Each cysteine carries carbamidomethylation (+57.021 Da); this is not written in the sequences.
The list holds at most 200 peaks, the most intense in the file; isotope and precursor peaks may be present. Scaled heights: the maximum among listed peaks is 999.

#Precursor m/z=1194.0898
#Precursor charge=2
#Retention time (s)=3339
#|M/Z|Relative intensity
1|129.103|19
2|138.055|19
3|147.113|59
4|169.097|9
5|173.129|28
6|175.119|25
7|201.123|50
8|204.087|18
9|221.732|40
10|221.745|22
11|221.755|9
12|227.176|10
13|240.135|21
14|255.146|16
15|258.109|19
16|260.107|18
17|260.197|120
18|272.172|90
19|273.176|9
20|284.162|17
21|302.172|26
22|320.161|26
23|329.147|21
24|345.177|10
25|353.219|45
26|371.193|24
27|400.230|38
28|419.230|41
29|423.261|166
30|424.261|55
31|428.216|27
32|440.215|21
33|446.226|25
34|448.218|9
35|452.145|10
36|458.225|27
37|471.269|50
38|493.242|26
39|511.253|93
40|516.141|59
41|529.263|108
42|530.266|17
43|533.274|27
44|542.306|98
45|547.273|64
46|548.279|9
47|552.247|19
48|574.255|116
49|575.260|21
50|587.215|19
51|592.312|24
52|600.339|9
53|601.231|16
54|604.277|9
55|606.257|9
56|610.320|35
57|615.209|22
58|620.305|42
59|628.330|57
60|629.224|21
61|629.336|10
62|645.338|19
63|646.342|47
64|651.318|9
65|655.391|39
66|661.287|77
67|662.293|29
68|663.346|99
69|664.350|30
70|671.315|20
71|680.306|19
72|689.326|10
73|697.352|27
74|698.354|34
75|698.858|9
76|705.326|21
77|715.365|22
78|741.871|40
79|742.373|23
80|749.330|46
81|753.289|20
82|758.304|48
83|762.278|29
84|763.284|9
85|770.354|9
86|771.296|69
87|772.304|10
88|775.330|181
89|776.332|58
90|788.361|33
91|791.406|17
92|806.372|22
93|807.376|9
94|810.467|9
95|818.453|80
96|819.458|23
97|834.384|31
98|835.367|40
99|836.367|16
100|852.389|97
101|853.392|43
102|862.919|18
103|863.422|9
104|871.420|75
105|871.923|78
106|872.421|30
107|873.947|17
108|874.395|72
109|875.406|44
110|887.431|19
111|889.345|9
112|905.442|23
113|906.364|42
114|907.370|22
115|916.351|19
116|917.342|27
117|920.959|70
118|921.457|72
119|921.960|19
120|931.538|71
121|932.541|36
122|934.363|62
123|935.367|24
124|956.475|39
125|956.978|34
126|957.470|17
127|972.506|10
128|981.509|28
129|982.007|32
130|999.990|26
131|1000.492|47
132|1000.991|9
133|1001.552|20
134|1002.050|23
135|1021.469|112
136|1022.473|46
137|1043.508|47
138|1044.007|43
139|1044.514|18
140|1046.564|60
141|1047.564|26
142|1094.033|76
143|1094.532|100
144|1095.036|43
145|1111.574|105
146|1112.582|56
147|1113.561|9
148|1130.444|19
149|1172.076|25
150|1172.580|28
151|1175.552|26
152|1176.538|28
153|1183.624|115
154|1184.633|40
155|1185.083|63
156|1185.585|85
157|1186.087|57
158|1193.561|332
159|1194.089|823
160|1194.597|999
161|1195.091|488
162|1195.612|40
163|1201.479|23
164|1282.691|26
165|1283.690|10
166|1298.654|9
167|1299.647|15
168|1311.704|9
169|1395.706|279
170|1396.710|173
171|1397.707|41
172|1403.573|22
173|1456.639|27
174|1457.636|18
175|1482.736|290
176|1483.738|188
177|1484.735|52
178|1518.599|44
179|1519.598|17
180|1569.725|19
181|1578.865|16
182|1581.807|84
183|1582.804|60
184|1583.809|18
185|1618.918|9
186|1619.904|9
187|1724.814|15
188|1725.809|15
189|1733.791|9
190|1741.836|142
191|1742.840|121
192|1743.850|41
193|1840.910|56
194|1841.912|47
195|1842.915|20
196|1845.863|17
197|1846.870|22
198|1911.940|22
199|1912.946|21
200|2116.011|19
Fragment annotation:
a(2)	173.13
y(1)	175.12
b(2)	201.12
y(2)-NH3	255.15
VC internal	260.11
y(2)	272.17
y(2) M+1	273.18
b(3)-H2O	284.16
b(3)	302.17
SSAV internal	345.18
b(4)-H2O	371.19
y(3)	400.23
YLAA internal	419.23
b(5)-H2O	458.23
y(4)	471.27
b(6)-H2O	529.26
b(6)-H2O M+1	530.27
y(5)	542.31
b(6)	547.27
b(6) M+1	548.28
b(7)-H2O	628.33
b(7)-H2O M+1	629.34
b(7)	646.34
y(6)	655.39
b(13)++	671.32
y(12)++	698.35
y(12)++ M+1	698.86
y(13)++	741.87
y(13)++ M+1	742.37
b(8)-H2O	788.36
y(14)++	791.41
b(8)	806.37
b(8) M+1	807.38
y(7)	818.45
y(7) M+1	819.46
y(15)++	871.42
y(15)++ M+1	871.92
y(15)++ M+2	872.42
b(9)-H2O	887.43
b(9)	905.44
y(16)++	920.96
y(16)++ M+1	921.46
y(16)++ M+2	921.96
y(8)	931.54
y(8) M+1	932.54
y(17)++	956.48
y(17)++ M+1	956.98
y(18)++	999.99
y(18)++ M+1	1000.49
y(18)++ M+2	1000.99
y(19)++	1043.51
y(19)++ M+1	1044.01
y(19)++ M+2	1044.51
y(9)	1046.56
y(9) M+1	1047.56
y(20)++	1094.03
y(20)++ M+1	1094.53
y(20)++ M+2	1095.04
y(10)	1183.62
y(10) M+1	1184.63
prec-H2O++	1185.08
prec-H2O++ M+1	1185.59
prec-H2O++ M+2	1186.09
prec++	1194.09
prec++ M+1	1194.60
prec++ M+2	1195.09
y(11)	1298.65
y(12)	1395.71
y(12) M+1	1396.71
y(12) M+2	1397.71
b(14)	1456.64
b(14) M+1	1457.64
y(13)	1482.74
y(13) M+1	1483.74
y(13) M+2	1484.74
b(15)	1569.73
y(14)	1581.81
y(14) M+1	1582.80
y(14) M+2	1583.81
y(15)-NH3	1724.81
y(15)-NH3 M+1	1725.81
y(15)	1741.84
y(15) M+1	1742.84
y(15) M+2	1743.85
y(16)	1840.91
y(16) M+1	1841.91
y(16) M+2	1842.92
b(17)	1845.86
b(17) M+1	1846.87
y(17)	1911.94
y(17) M+1	1912.95
b(20)	2116.01
Interpretation: TVTSSAVCVSPDHDIYLAAQPR [almost certain]
Modified residues: only the fixed ones
Chemical formula: C102H163N29O35S
Monoisotopic mass: 2386.1587 Da
Precursor error: +2.7 ppm
Share of listed intensity explained: 63%
Protein match: Kelch repeat and BTB domain-containing protein 7 (KBTBD7, Q8WVZ9)

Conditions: The sample was taken from Homo sapiens. Recorded for this sample: material: bladder tissue; method: LC-MS/MS, Q Exactive HF. The sample was digested using trypsin. Fragmentation by HCD.